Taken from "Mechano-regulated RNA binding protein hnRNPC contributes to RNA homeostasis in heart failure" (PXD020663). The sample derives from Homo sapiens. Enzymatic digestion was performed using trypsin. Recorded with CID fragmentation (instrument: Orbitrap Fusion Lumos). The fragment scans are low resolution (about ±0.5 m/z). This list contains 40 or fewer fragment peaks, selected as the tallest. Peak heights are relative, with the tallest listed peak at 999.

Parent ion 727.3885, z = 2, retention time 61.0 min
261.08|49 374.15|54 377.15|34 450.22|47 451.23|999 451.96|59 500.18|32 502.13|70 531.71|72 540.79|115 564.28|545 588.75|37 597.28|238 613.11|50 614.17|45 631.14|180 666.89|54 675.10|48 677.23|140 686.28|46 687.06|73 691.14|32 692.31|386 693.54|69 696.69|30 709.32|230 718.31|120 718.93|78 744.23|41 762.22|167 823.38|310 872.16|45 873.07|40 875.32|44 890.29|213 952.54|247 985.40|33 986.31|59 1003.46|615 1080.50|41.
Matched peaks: 451.23 y1 +K[TMTpro]; 564.28 y2 +L; 692.31 y3 +Q; 823.38 y4 +M; 952.54 y5 +E; 1080.50 y6 +Q; 540.79 y6^2+; 597.28 y7^2+ +L; 261.08 b2 +ME; 374.15 b3 +L; 502.13 b4 +Q; 631.14 b5 +E; 762.22 b6 +M; 890.29 b7 +Q; 1003.46 b8 +L; 613.11 b5-H2O; 744.23 b6-H2O; 985.40 b8-H2O; 986.31 b8-NH3; 718.31 precursor-H2O^2+
Peptide: MELQEMQLK[TMTpro]
ID confidence: 50%
Next best: MEIQEMQLK[TMTpro] [50%]
Mass alone cannot separate the I and L versions.
Precursor neutral mass: 1452.762 Da